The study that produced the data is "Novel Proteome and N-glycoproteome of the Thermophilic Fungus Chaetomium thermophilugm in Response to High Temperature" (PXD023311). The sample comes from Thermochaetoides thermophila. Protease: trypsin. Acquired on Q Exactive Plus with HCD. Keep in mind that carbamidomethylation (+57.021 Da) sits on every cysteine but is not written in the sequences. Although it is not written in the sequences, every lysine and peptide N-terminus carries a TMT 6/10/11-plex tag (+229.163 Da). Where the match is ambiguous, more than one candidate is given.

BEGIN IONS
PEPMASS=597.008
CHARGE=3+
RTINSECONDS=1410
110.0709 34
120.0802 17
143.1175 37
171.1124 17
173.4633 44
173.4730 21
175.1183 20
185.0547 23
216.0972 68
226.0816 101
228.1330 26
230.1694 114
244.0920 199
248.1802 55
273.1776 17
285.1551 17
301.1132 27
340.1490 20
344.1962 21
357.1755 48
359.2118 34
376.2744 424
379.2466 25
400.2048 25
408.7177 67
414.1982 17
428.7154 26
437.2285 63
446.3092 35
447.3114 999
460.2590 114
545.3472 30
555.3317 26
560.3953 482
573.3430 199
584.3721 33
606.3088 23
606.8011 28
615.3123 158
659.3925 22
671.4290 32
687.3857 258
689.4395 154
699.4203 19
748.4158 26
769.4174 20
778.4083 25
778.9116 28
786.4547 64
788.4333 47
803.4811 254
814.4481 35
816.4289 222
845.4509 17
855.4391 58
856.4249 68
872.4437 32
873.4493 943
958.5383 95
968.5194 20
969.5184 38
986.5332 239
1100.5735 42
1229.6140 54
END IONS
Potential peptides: {"ETINEGINELAK": 0.99}
Mods: only the fixed ones
Molecular formula: C72[13C]8H135N17[15N]2O26
Bond coverage: 11 of 11
Source protein: Centromere-binding protein 1-like protein (CTHT_0025780, G0S678)
Position in protein: 242-253
Precursor neutral mass: 1788.002 Da
Order taken from the database: none
Fragment annotation:
- int. GI-CO, 143.1175
- int. GI, 171.1124
- int. NE-CO, 216.0972
- int. NE-H2O, 226.0816
- int. IN, 228.1330
- whole tag, 230.1694
- int. NE, 244.0920
- int. GIN, 285.1551
- int. NEG, 301.1132
- int. INE, 357.1755
- b1+, 359.2118
- y1+, 376.2744
- int. INEG, 414.1982
- y2+, 447.3114
- b2+, 460.2590
- a3+, 545.3472
- b3-H2O+, 555.3317
- y3+, 560.3953
- b3+, 573.3430
- a4+, 659.3925
- y4-H2O+, 671.4290
- b4+, 687.3857
- y4+, 689.4395
- y5-NH3+, 786.4547
- a5+, 788.4333
- y5+, 803.4811
- b5+, 816.4289
- a6+, 845.4509
- b6-H2O+, 855.4391
- b6-NH3+, 856.4249
- b6+, 873.4493
- a7+, 958.5383
- b7-H2O+, 968.5194
- b7+, 986.5332
- b8+, 1100.5735
- b9+, 1229.6140